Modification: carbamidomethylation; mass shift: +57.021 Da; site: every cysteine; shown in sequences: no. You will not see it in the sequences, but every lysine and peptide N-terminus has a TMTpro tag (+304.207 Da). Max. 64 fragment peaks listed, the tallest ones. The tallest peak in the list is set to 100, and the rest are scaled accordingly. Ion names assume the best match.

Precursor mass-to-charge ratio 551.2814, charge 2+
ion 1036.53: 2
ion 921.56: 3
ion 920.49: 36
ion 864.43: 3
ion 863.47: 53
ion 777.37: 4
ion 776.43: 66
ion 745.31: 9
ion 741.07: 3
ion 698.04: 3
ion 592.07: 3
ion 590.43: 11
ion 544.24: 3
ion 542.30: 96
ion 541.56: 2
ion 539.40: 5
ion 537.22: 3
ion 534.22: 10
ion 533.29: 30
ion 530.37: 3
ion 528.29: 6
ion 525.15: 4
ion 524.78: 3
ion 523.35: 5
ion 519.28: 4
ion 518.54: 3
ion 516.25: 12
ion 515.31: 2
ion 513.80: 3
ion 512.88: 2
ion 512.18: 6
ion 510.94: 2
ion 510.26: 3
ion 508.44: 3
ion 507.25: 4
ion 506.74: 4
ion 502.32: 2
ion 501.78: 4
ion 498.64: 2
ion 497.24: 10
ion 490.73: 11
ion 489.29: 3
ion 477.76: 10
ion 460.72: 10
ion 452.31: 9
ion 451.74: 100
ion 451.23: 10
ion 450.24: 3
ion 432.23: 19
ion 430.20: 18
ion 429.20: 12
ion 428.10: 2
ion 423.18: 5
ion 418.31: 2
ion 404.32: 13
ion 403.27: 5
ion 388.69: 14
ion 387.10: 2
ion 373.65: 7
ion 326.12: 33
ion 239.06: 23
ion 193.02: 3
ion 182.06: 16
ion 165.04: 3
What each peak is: 182.06 -> y1, 239.06 -> y2, 326.12 -> y3, 512.18 -> y4, 404.32 -> b1, 519.28 -> b2, 590.43 -> b3, 776.43 -> b4, 863.47 -> b5, 920.49 -> b6, 542.30 -> prec-H2O(2+), 777.37 -> b4+i, 864.43 -> b5+i, 921.56 -> b6+i
Proposed peptides:
1. VDAWSGY | almost certain
Chemical formula: C45[13C]7H73N9[15N]2O15 | Monoisotopic mass: 1100.5463 Da | Precursor error: +1.8 ppm | Matched intensity: 48% | Bond coverage: 6 of 6 | Protein match: Dipeptide-binding ABC transporter, periplasmic substrate-binding component (KY5_5211, A0A291QEU3) | Peptide ends: one end was not made by the enzyme

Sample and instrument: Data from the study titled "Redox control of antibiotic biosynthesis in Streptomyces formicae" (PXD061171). Organism(s): Streptomyces formicae. Sample conditions: material: whole-cell biomass; medium: SFM agar; time: 5 days growth. Proteins were subjected to digestion with trypsin. Peptides were fragmented with CID and the spectra were recorded on Orbitrap Eclipse. Fragments were measured at unit resolution, so match them within 0.5 m/z.